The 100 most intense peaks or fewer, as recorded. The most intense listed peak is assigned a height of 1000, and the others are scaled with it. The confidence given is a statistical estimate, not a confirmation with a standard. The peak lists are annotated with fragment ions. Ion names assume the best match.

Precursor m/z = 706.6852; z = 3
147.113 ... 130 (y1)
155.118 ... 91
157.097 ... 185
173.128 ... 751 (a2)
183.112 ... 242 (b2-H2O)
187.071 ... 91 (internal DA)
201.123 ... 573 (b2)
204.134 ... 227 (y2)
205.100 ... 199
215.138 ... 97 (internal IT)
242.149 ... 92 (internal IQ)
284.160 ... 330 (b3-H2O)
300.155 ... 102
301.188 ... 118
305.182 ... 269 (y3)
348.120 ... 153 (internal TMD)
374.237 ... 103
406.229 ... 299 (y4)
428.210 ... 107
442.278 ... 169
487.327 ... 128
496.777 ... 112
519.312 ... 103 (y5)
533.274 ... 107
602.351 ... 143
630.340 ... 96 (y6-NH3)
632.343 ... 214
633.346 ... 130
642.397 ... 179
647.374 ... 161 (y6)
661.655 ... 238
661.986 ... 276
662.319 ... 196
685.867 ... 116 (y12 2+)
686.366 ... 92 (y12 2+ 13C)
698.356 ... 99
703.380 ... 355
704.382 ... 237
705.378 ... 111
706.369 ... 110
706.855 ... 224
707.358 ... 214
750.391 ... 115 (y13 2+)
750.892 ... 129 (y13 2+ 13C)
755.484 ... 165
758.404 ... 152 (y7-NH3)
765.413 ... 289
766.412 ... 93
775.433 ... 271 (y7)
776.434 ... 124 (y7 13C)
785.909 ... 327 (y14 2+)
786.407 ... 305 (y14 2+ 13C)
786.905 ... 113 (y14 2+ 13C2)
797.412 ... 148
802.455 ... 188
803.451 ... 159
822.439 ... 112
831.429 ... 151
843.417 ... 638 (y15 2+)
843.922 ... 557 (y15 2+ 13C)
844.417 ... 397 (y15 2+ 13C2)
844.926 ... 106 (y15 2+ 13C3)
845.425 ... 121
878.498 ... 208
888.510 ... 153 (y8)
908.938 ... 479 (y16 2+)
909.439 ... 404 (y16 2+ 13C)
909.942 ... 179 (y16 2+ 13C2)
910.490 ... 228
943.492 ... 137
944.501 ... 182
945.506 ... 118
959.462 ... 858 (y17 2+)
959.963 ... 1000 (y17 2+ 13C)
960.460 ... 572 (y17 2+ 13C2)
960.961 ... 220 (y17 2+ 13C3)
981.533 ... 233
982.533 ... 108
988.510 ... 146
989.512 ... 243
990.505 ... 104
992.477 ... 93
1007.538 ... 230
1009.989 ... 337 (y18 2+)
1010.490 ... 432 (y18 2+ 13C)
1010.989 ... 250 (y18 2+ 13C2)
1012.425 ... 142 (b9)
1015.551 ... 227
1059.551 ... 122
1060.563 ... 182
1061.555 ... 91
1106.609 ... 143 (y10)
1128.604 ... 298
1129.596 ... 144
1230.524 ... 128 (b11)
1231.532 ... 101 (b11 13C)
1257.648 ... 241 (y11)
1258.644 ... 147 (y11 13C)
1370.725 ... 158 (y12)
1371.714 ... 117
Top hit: VTTMDAELEFAIQQITTGK and a sodium ion in place of a proton (+21.982 Da), position not fixed by the fragments
Confidence: high

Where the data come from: The biological source of the sample is Nasonia vitripennis. The digest was prepared with trypsin. Mass spectrometer: Q Exactive HF.